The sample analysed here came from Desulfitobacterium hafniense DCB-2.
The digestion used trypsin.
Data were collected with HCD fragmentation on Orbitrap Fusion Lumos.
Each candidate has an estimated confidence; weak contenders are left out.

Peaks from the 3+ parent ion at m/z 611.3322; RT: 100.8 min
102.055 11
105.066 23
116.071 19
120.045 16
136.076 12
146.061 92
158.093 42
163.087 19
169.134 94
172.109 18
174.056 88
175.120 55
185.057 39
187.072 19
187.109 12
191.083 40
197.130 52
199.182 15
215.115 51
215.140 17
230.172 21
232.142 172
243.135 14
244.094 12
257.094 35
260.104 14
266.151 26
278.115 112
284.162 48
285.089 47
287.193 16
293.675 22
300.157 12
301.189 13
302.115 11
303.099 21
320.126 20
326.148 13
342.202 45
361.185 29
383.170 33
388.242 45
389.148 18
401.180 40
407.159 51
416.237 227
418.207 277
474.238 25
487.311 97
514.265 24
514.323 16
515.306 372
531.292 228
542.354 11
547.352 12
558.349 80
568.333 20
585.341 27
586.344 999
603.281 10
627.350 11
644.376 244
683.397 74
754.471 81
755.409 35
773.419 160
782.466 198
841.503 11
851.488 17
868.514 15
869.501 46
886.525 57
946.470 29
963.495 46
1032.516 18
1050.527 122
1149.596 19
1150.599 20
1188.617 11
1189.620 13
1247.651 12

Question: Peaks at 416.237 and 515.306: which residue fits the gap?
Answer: With a residue mass of 99.068, valine (V) matches the gap of 99.069.

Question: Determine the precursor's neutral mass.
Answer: The expression (m/z − 1.00728) × 3 evaluates to 1830.975 Da.

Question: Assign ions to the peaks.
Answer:
| m/z | ion |
|---|---|
| 175.12 | y_1 |
| 232.14 | y_2 |
| 361.19 | y_3 |
| 418.21 | y_4 |
| 531.29 | y_5 |
| 266.15 | y_5 2+ |
| 644.38 | y_6 |
| 773.42 | y_7 |
| 963.50 | y_8 |
| 1050.53 | y_9 |
| 1149.60 | y_10 |
| 287.19 | b_1 |
| 416.24 | b_2 |
| 515.31 | b_3 |
| 586.34 | b_4 |
| 683.40 | b_5 |
| 782.47 | b_6 |
| 869.50 | b_7 |
| 1188.62 | b_9 |
| 158.09 | y_1-NH3 |
| 215.12 | y_2-NH3 |
| 401.18 | y_4-NH3 |
| 514.27 | y_5-NH3 |
| 627.35 | y_6-NH3 |
| 755.41 | y_7-H2O |
| 946.47 | y_8-NH3 |
| 1032.52 | y_9-H2O |
| 568.33 | b_4-H2O |
| 851.49 | b_7-H2O |
| 388.24 | a_2 |
| 487.31 | a_3 |
| 558.35 | a_4 |
| 754.47 | a_6 |
| 841.50 | a_7 |
| 169.13 | internal PV-CO |
| 187.07 | internal GE |
| 187.11 | internal VS |
| 197.13 | internal PV |
| 215.14 | internal EL-CO |
| 243.14 | internal EL |
| 244.09 | internal GEG |
| 260.10 | internal SW[Trp->Kynurenin]-H2O |
| 278.12 | internal SW[Trp->Kynurenin] |
| 284.16 | internal PVS |
| 300.16 | internal EVA |
| 302.12 | internal W[Trp->Kynurenin]E-H2O |
| 320.13 | internal W[Trp->Kynurenin]E |
| 389.15 | internal SW[Trp->Kynurenin]E-H2O |
| 407.16 | internal SW[Trp->Kynurenin]E |
| 474.24 | internal PVSW[Trp->Kynurenin] |
| 603.28 | internal PVSW[Trp->Kynurenin]E |
| 102.06 | immonium E |
| 230.17 | whole tag |
| 1150.60 | y_10 isotope |
| 1189.62 | b_9 isotope |

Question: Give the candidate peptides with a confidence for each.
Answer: [TMT6plex]-GEVAPVSW[Trp->Kynurenin]ELLGEGR
Assignment confidence: 0.90

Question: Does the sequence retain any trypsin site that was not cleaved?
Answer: Count: 0.